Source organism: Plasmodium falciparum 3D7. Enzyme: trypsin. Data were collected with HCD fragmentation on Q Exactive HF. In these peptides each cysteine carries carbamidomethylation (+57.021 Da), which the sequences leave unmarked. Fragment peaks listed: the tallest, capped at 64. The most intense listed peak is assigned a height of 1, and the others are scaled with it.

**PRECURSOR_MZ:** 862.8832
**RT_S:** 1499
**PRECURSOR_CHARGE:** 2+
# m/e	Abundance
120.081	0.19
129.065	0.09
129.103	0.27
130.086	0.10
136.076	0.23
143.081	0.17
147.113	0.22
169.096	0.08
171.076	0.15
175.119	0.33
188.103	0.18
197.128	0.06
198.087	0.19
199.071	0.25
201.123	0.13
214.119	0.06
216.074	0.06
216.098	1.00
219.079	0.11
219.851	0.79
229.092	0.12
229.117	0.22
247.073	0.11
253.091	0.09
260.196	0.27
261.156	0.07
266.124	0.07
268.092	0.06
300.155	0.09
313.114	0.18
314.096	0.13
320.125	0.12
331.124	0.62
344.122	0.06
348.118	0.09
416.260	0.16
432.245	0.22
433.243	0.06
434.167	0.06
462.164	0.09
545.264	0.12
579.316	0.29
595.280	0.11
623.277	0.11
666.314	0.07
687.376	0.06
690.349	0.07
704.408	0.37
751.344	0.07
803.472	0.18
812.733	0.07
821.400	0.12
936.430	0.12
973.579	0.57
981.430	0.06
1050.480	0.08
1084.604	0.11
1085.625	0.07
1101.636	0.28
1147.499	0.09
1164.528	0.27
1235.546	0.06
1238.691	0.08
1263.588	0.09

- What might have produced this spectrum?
  1. NTDMVNNDNQFGDLK (0.99)

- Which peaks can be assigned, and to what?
  216.098	b2+
331.124	b3+
579.316	y5+
1164.528	y10+
129.103	y1-H2O+
260.196	y2+
199.071	b2-NH3+
147.113	y1+
432.245	y4+
229.117	int(DL)
120.081	imm F
198.087	b2-H2O+
188.103	a2+
313.114	b3-H2O+
201.123	int(DL-CO)
314.096	b3-NH3+
229.092	int(NN)
936.430	y8+
320.125	int(FGD)
247.073	int(DM)
219.079	int(DM-CO)
130.086	y1-NH3+
1147.499	y10-NH3+
462.164	b4+
1263.588	y11+
1050.480	y9+
690.349	y6-NH3+
434.167	a4+
214.119	int(VN)
344.122	int(NND)

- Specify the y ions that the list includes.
  y1, y2, y4, y5, y8, y9, y10 and y11.

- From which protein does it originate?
  acetate--CoA ligase (PF3D7_0627800, C6KTB4), residues 463 to 477.

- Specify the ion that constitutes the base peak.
  The ion at m/z 216.098 is b2+, corresponding to the first 2 residues (NT), charge 1+.